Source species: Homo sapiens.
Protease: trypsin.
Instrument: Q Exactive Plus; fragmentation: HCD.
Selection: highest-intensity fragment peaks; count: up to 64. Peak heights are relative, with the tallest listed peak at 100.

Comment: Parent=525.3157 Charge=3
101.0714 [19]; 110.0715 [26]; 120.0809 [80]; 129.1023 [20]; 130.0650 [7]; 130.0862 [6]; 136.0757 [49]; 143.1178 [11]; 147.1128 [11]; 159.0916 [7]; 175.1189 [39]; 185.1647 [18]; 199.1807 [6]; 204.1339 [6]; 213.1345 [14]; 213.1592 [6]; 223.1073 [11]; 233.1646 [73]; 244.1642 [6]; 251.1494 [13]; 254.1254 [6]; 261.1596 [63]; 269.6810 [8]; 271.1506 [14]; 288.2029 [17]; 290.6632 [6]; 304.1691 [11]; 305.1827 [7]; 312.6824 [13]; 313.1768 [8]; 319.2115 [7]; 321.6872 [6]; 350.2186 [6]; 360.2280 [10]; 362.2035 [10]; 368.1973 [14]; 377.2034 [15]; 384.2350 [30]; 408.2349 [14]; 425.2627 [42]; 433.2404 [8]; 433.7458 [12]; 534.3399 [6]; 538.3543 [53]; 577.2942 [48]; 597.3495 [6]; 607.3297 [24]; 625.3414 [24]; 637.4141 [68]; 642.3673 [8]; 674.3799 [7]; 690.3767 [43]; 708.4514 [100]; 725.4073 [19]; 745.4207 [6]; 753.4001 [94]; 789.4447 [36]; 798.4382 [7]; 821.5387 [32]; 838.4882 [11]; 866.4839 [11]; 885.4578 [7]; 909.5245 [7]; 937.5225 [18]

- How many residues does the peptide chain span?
  Residues: 14.

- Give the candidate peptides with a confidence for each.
  #1 NRLPGSQLAVLHIR | confident, 99%

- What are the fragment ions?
  175.1189 [y1] | 288.2029 [y2] | 425.2627 [y3] | 213.1345 [y3^2] | 637.4141 [y5] | 319.2115 [y5^2] | 708.4514 [y6] | 821.5387 [y7] | 271.1506 [b2] | 384.2350 [b3] | 625.3414 [b6] | 313.1768 [b6^2] | 753.4001 [b7] | 377.2034 [b7^2] | 866.4839 [b8] | 433.7458 [b8^2] | 937.5225 [b9] | 408.2349 [y3-17] | 254.1254 [b2-17] | 607.3297 [b6-18] | 304.1691 [b6-18^2] | 368.1973 [b7-18^2] | 597.3495 [a6] | 725.4073 [a7] | 838.4882 [a8] | 909.5245 [a9] | 185.1647 [int VL-28] | 213.1592 [int VL] | 251.1494 [int LH] | 350.2186 [int VLH] | 101.0714 [immonium Q] | 110.0715 [immonium H]